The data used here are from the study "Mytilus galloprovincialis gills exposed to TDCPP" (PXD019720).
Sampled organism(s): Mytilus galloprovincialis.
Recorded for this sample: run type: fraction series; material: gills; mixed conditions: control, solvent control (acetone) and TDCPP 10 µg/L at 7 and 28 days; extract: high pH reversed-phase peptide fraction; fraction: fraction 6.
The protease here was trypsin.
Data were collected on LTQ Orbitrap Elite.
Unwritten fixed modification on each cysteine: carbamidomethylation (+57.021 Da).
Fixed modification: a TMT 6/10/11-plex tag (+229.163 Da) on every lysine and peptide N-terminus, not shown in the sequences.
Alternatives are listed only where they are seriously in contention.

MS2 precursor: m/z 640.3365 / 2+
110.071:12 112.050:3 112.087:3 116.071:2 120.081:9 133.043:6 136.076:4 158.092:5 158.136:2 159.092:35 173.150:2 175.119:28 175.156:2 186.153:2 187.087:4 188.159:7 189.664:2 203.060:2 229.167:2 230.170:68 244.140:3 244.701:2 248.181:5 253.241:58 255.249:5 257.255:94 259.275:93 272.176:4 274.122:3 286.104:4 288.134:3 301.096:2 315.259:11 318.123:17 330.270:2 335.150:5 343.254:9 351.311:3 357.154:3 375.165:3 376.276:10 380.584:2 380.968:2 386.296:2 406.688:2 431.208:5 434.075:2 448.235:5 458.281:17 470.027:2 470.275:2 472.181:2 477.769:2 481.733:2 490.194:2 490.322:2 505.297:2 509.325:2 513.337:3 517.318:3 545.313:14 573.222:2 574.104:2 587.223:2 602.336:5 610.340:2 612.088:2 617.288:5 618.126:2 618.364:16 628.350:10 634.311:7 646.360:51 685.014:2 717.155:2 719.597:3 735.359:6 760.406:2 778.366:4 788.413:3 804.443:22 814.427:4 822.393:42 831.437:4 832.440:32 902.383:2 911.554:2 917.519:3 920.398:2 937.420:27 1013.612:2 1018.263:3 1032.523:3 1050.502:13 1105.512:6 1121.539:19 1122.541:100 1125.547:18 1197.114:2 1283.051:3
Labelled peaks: 112.087 [immonium R-NH3], 133.043 [immonium C(cam)], 158.092 [y1-NH3], 159.092 [immonium W], 175.119 [y1], 230.170 [intact tag], 315.259 [a1], 318.123 [y2-NH3], 335.150 [y2], 343.254 [b1], 357.154 [int STW-H2O], 375.165 [int STW], 431.208 [y3-NH3], 448.235 [y3], 458.281 [b2], 490.194 [int DSTW], 517.318 [a3], 545.313 [b3], 617.288 [y4-NH3], 618.364 [a4], 628.350 [b4-H2O], 634.311 [y4], 646.360 [b4], 735.359 [y5], 804.443 [a5], 814.427 [b5-H2O], 822.393 [y6], 832.440 [b5], 920.398 [y7-NH3], 937.420 [y7]
Proposed sequence: IDSTWICR 99%
Mods: only the fixed ones | Theoretical neutral mass: 1278.6593 Da | Stretches of unproven order: none